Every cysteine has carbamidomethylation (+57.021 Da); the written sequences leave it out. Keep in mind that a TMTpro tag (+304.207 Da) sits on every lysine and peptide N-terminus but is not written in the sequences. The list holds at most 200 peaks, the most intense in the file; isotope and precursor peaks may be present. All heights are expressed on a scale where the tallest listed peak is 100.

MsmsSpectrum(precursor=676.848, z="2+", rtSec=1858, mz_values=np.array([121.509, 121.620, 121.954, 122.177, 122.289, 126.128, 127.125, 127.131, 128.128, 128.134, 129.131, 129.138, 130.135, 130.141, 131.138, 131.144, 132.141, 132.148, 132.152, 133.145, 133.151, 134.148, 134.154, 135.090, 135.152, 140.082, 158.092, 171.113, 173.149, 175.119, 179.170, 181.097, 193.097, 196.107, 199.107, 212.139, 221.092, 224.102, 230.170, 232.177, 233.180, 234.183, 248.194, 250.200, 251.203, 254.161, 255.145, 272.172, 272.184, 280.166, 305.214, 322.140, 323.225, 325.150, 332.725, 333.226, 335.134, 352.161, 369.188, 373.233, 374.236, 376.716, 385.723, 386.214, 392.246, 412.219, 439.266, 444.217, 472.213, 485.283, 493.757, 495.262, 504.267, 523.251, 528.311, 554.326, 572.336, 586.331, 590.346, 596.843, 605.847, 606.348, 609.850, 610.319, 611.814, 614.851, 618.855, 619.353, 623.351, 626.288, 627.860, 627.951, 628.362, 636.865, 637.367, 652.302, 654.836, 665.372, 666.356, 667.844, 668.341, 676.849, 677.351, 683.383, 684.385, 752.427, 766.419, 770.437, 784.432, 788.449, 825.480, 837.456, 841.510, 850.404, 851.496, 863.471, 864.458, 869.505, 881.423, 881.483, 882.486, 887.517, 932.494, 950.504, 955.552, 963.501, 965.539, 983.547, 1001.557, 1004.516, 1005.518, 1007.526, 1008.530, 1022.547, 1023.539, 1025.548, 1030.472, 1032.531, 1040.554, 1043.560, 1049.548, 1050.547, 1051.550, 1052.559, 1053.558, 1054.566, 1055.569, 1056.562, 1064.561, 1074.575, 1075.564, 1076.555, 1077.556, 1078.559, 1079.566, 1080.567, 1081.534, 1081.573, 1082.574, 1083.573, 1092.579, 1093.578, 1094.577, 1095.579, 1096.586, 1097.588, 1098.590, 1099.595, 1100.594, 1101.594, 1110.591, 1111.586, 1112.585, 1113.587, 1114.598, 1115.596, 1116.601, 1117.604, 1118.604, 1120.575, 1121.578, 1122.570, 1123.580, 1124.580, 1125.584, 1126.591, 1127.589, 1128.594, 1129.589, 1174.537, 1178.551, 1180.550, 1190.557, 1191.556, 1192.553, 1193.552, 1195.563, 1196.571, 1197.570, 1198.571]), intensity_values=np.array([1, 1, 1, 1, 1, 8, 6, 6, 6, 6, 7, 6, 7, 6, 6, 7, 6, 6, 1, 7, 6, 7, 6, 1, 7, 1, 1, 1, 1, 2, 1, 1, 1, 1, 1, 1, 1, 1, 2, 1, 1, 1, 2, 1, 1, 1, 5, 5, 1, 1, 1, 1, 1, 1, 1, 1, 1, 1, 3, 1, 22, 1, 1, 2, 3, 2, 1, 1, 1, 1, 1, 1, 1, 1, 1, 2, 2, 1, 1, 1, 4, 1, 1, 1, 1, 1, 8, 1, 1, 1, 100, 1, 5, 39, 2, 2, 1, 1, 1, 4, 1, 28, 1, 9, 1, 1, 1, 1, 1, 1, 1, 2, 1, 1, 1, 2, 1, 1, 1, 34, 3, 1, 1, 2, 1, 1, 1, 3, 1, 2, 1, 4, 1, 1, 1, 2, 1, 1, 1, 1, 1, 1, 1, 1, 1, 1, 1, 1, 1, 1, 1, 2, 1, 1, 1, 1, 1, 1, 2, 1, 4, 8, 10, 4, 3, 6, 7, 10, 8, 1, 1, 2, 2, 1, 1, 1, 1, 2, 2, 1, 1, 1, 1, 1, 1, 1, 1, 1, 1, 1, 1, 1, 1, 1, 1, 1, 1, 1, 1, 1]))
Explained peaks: 175.119 y1, 272.172 y2, 386.214 y3, 485.283 y4, 586.331 y5, 683.383 y6, 784.432 y7, 881.483 y8, 472.213 b1, 1081.534 b7, 158.092 y1-NH3, 254.161 y2-H2O, 255.145 y2-NH3, 369.188 y3-NH3, 665.372 y6-H2O, 666.356 y6-NH3, 766.419 y7-H2O, 863.471 y8-H2O, 864.458 y8-NH3, 572.336 b3-H3PO4, 652.302 b3-H2O, 770.437 b5-H3PO4, 850.404 b5-H2O, 869.505 b6-H3PO4, 983.547 b7-H3PO4, 444.217 a1, 627.860 parent-H3PO4(2+), 667.844 parent-H2O(2+), 676.849 parent(2+), 171.113 internal PT-CO, 181.097 internal PT-H2O, 199.107 internal PT, 412.219 internal PTVN, 610.319 internal PTPTVN, 305.214 cleaved tag, 126.128 reporter ion, 127.125 reporter ion, 127.131 reporter ion, 128.128 reporter ion, 128.134 reporter ion, 129.131 reporter ion, 129.138 reporter ion, 130.135 reporter ion, 130.141 reporter ion, 131.138 reporter ion, 131.144 reporter ion, 132.141 reporter ion, 132.148 reporter ion, 132.152 reporter ion, 133.145 reporter ion, 133.151 reporter ion, 134.148 reporter ion, 134.154 reporter ion, 135.152 reporter ion, 628.362 parent-H3PO4(2+) 13C, 668.341 parent-H2O(2+) 13C, 677.351 parent(2+) 13C, 684.385 y6 13C, 882.486 y8 13C
Sequence: S[Phospho]PTPTVNPR (high, 99%)
Modified residues: phosphorylation on S1; Formula: C49[13C]7H95N14[15N]2O20P; Bonds covered: 8 of 8; Observed mass: 1351.681 Da; Order taken from the database: none

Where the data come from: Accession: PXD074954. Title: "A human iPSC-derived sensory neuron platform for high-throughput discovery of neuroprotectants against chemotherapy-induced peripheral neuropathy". Source species: Homo sapiens. Recorded for this sample: run type: fraction series; extract: Fe-NTA phosphopeptide enrichment; fraction: 19. Proteolysis was carried out with trypsin. Run on Orbitrap Ascend, fragmented with HCD.